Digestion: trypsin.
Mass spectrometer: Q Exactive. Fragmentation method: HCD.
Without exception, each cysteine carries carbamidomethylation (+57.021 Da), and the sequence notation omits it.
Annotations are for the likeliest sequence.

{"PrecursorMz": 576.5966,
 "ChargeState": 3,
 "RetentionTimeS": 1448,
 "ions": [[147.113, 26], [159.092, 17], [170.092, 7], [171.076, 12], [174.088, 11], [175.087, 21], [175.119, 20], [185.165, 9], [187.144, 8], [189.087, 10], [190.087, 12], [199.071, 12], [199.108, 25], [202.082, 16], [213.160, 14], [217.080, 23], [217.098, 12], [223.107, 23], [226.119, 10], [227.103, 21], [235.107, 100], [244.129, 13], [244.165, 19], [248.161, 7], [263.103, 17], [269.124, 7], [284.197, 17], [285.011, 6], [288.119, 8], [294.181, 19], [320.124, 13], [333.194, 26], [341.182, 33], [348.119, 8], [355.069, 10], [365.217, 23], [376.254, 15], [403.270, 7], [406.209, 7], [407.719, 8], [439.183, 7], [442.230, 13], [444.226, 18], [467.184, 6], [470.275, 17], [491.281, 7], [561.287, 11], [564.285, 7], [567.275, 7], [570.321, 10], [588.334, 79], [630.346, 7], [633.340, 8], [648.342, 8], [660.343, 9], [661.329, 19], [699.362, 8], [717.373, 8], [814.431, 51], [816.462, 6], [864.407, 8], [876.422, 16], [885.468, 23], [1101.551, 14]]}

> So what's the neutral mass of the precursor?
1726.768 Da = 3 × (m/z − 1.00728).

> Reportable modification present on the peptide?
No modification to report.

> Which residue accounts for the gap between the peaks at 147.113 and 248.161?
gap=101.048; residue=threonine (T); residue mass=101.048

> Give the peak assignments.
mz,ion
147.113,y(1)
235.107,a(2)
248.161,y(2)
263.103,b(2)
288.119,int. SEA
341.182,int. PDK
376.254,y(3)
407.719,y(7)++
439.183,int. PEPD
442.230,int. PDKT
491.281,y(4)
567.275,int. PEPDK
570.321,y(5)-H2O
588.334,y(5)
699.362,y(6)-H2O
717.373,y(6)
814.431,y(7)
885.468,y(8)
1101.551,y(10)

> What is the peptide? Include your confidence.
DFNSYSEAPEPDKTK - 99%